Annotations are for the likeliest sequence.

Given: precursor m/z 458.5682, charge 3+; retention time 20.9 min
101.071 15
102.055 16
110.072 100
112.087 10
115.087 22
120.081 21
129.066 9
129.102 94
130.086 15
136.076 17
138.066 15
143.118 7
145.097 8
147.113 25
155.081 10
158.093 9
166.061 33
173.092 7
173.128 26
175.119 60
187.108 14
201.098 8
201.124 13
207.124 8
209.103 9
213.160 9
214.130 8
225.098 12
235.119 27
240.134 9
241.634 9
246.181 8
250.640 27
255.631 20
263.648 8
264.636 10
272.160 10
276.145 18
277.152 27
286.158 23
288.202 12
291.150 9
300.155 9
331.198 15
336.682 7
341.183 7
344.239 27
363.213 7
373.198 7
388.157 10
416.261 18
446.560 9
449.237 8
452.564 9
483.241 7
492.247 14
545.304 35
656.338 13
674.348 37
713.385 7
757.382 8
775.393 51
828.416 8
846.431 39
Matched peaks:
y1 +R: 175.119
y2 +L: 288.202
y3 +Q: 416.261
y4 +E: 545.304
y5 +E: 674.348
y6 +T: 775.393
y7 +A: 846.431
y8++ +H: 492.247
b1 +[Formyl]-H: 166.061
b4++ +KPH: 264.636
b5++ +A: 300.155
y1-NH3: 158.093
y5-H2O: 656.338
y6-H2O: 757.382
y7-H2O: 828.416
y8-H2O++: 483.241
b2-H2O: 276.145
b3-H2O: 373.198
b4-H2O++: 255.631
b5-H2O++: 291.150
a1: 138.066
a3: 363.213
precursor-H2O+++: 452.564
internal AT-CO: 145.097
internal AT-H2O: 155.081
internal AT: 173.092
internal PH-CO: 207.124
internal HA: 209.103
internal PH: 235.119
Q immonium: 101.071
E immonium: 102.055
H immonium: 110.072
R-NH3 immonium: 112.087
Rank 1: [Formyl]-HKPHATEEQLR
Posterior probability: 85%
Modifications: formylation on the N-terminus
Formula: C58H92N20O19
Monoisotopic mass: 1372.6848 Da
Error: -1.4 ppm
Explained intensity: 56%
Bonds covered: 9 of 10
Neutral mass: 1372.683 Da
Stretches of unproven order: K2-P3

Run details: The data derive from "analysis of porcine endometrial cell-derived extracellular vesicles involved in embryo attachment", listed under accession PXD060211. The origin of the sample is Sus scrofa domesticus. Conditions of this sample: strain: primary endometrial cells; material: extracellular vesicles from cell culture medium; medium: DMEM without fetal bovine serum. Proteins were cut into peptides with trypsin. Measurements were performed with Q Exactive as the instrument.